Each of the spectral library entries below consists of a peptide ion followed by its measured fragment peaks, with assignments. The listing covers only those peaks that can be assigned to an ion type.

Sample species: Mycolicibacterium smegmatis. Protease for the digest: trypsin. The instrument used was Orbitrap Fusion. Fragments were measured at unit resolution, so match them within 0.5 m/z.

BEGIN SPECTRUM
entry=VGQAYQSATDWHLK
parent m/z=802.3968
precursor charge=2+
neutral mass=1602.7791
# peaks
mz: 129.12, RelativeIntensity: 500, ion: a2+ or y1-H2O+
mz: 136.01, RelativeIntensity: 309, ion: Y immonium
mz: 257.18, RelativeIntensity: 600, ion: a3+
mz: 260.08, RelativeIntensity: 520, ion: y2+
mz: 285.20, RelativeIntensity: 999, ion: b3+
mz: 356.12, RelativeIntensity: 300, ion: b4+
mz: 397.29, RelativeIntensity: 347, ion: y3+
mz: 583.36, RelativeIntensity: 668, ion: y4+
mz: 698.49, RelativeIntensity: 274, ion: y5+
mz: 870.55, RelativeIntensity: 381, ion: y7+
mz: 939.59, RelativeIntensity: 253, ion: y8-H2O+
mz: 957.63, RelativeIntensity: 802, ion: y8+
mz: 1085.65, RelativeIntensity: 485, ion: y9+
mz: 1248.67, RelativeIntensity: 405, ion: y10+
END SPECTRUM
Confidence in the match: very strong, 99%

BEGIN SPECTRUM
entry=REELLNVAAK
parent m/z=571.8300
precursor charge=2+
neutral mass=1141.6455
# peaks
mz: 129.15, RelativeIntensity: 393, ion: a1+
mz: 147.13, RelativeIntensity: 382, ion: y1+
mz: 200.11, RelativeIntensity: 113, ion: y2-H2O+
mz: 201.17, RelativeIntensity: 156, ion: y2-NH3+
mz: 218.19, RelativeIntensity: 432, ion: y2+
mz: 271.20, RelativeIntensity: 56, ion: y3-H2O+
mz: 289.17, RelativeIntensity: 232, ion: y3+
mz: 321.17, RelativeIntensity: 60, ion: b5++
mz: 378.21, RelativeIntensity: 178, ion: b6++
mz: 415.24, RelativeIntensity: 69, ion: b3+
mz: 427.87, RelativeIntensity: 206, ion: b7++
mz: 528.32, RelativeIntensity: 314, ion: b4+
mz: 641.38, RelativeIntensity: 289, ion: b5+
mz: 738.33, RelativeIntensity: 130, ion: b6-NH3+
mz: 755.44, RelativeIntensity: 999, ion: b6+
mz: 756.38, RelativeIntensity: 178, ion: b6+ M+1
mz: 854.49, RelativeIntensity: 350, ion: b7+
mz: 855.52, RelativeIntensity: 108, ion: b7+ M+1
mz: 897.54, RelativeIntensity: 296, ion: a8+
mz: 925.55, RelativeIntensity: 413, ion: b8+
mz: 926.51, RelativeIntensity: 116, ion: b8+ M+1
mz: 968.61, RelativeIntensity: 283, ion: y9-H2O+ or a9+
mz: 996.58, RelativeIntensity: 306, ion: b9+
mz: 997.50, RelativeIntensity: 76, ion: b9+ M+1
END SPECTRUM
Confidence in the match: very strong, 99%

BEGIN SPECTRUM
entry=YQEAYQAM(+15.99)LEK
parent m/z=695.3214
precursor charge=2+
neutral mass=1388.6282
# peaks
mz: 129.16, RelativeIntensity: 228, ion: y1-H2O+
mz: 147.05, RelativeIntensity: 260, ion: y1+
mz: 258.16, RelativeIntensity: 437, ion: y2-H2O+
mz: 264.04, RelativeIntensity: 141, ion: a2+
mz: 275.17, RelativeIntensity: 309, ion: b2-NH3+
mz: 292.21, RelativeIntensity: 999, ion: b2+
mz: 389.30, RelativeIntensity: 133, ion: y3+
mz: 404.10, RelativeIntensity: 142, ion: b3-NH3+
mz: 421.21, RelativeIntensity: 311, ion: b3+
mz: 422.27, RelativeIntensity: 94, ion: b3+ M+1
mz: 475.17, RelativeIntensity: 120, ion: b4-NH3+
mz: 492.15, RelativeIntensity: 113, ion: b4+
mz: 536.18, RelativeIntensity: 181, ion: y4+
mz: 607.38, RelativeIntensity: 151, ion: y5+
mz: 735.37, RelativeIntensity: 210, ion: y6+
mz: 898.54, RelativeIntensity: 271, ion: y7+
mz: 969.50, RelativeIntensity: 261, ion: y8+
mz: 1098.72, RelativeIntensity: 534, ion: y9+
mz: 1099.71, RelativeIntensity: 237, ion: y9+ M+1
END SPECTRUM
Confidence in the match: very strong, 99%